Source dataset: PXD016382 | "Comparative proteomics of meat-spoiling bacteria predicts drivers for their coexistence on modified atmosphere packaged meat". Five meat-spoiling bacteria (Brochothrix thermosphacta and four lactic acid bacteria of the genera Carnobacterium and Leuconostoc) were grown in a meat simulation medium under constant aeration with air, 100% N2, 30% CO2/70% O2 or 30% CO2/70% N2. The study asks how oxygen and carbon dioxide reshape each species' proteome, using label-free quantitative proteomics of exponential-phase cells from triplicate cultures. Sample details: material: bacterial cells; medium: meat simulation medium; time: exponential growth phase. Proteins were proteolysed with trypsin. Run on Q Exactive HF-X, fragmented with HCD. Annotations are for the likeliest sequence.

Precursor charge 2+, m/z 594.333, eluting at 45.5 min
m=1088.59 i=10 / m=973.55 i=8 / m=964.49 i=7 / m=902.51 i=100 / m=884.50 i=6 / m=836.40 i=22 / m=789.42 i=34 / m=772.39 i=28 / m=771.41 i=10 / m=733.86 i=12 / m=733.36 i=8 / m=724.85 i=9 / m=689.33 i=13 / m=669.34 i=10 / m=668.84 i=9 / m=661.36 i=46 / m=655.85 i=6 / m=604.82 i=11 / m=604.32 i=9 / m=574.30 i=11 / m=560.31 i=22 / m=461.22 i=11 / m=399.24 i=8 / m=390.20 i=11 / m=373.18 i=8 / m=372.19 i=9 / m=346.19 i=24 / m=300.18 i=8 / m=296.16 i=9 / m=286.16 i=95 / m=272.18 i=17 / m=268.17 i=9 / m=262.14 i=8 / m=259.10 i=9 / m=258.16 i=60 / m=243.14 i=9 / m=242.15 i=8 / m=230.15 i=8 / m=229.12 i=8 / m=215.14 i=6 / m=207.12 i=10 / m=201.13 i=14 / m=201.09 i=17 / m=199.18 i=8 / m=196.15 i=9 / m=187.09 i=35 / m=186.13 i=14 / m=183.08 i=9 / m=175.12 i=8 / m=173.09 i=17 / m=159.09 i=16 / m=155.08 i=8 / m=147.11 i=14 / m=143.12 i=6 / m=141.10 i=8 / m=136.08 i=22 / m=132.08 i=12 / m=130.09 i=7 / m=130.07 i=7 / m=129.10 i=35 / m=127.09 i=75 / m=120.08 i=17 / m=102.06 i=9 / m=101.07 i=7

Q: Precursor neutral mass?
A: The m/z less the proton mass (1.00728), all multiplied by 2, is 1186.651 Da.

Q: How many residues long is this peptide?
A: It has 10 residues.

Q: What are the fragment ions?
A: 147.11 (y1); 262.14 (y2); 390.20 (y3); 560.31 (y5); 661.36 (y6); 789.42 (y7); 902.51 (y8); 1088.59 (y9); 286.16 (b2); 399.24 (b3); 129.10 (y1-H2O); 130.09 (y1-NH3); 372.19 (y3-H2O); 373.18 (y3-NH3); 771.41 (y7-H2O); 772.39 (y7-NH3); 884.50 (y8-H2O); 258.16 (a2); 242.15 (internal-LQ); 272.18 (internal-WL-CO); 300.18 (internal-WL); 101.07 (Imm-Q); 159.09 (Imm-W)

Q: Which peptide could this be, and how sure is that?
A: VWLQTGLQDK (confident, 99%)
Further peaks fit a co-eluting peptide: EAIEEAATKFDIDGNR/3 at m/z 593.63, with 175.12 (y1); 201.09 (b2); 346.19 (y3); 461.22 (y4); 574.30 (y5); 689.33 (y6); 836.40 (y7); 964.49 (y8)